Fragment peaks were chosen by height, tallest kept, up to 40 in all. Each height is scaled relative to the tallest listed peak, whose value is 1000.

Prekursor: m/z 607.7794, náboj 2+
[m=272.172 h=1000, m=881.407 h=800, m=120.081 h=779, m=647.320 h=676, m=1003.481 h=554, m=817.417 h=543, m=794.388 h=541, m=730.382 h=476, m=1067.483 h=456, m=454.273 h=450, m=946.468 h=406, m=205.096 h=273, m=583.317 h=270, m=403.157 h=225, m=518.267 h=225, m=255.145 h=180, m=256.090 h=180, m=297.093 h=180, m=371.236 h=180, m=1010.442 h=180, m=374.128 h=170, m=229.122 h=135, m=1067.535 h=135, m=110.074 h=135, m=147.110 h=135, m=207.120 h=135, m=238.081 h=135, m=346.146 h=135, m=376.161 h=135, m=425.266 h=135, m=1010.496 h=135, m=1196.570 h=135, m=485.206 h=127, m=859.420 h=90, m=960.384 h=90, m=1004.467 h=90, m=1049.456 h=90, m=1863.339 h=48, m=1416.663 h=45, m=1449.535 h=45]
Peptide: FGESFEM[Oxidation]VPR, probability 99%
PTMs: oxidation on M7; Chemical formula: C54H79N13O17S; Precursor mass error: +0.4 ppm; Share of listed intensity explained: 73%; Bonds covered: 8 of 9; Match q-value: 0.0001; Observed mass: 1213.544 Da
Peak assignments: y2 (272.172) | y3 (371.236) | y4 (518.267) | y5 (647.320) | y6 (794.388) | y7 (881.407) | y8 (1010.442) | y9 (1067.483) | b2 (205.096) | y2-NH3 (255.145) | y4-CH4SO (454.273) | y5-CH4SO (583.317) | y6-CH4SO (730.382) | y7-CH4SO (817.417) | y9-CH4SO (1003.481) | y9-H2O (1049.456) | b4-H2O (403.157) | imm F (120.081)

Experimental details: Sample details: organism: Hordeum vulgare; strain: Golden Promise; material: embryo; extract: phosphopeptide enrichment (HAMMOC, titania). Digestion protease: trypsin. For these measurements the instrument was TripleTOF 5600.